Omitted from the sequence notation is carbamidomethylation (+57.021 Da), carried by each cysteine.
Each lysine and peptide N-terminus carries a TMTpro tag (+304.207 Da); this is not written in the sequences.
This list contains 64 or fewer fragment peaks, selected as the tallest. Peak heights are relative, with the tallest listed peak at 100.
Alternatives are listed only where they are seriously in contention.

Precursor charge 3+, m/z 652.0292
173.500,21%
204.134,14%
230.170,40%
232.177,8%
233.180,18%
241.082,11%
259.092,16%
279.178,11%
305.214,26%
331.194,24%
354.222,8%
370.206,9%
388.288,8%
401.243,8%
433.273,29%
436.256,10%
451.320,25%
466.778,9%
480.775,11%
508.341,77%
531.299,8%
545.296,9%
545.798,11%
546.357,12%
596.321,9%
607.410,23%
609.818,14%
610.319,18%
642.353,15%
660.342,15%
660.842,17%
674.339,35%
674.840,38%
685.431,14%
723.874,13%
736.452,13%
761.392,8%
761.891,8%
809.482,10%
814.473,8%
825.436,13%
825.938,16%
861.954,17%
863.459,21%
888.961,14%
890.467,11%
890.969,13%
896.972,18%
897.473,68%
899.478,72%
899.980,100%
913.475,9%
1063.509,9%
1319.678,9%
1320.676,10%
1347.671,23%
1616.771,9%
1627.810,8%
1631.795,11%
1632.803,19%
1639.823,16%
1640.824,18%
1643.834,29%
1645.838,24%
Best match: QLREEEEEVGK (0.99)
PTMs: only the fixed ones
Precursor error: -0.3 ppm
Intensity explained: 34%
Organism: Rattus norvegicus
Neutral mass: 1953.066 Da
Order not shown by the fragments: R3-E5
Labelled peaks: whole tag 305.214, b1 433.273, y1 451.320, b5(2+) 480.775, y2 508.341, b6(2+) 545.296, b6(2+) 13C 545.798, b2 546.357, y3 607.410, b7(2+) 609.818, b7(2+) 13C 610.319, b8(2+) 674.339, b8(2+) 13C 674.840, b3-NH3 685.431, b9(2+) 723.874, y4 736.452, b4-NH3 814.473, a8 1319.678, a8 13C 1320.676, b8 1347.671

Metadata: Species sampled: Rattus norvegicus. Digestion enzyme: trypsin. Note that the data were acquired on Orbitrap Fusion with HCD fragmentation.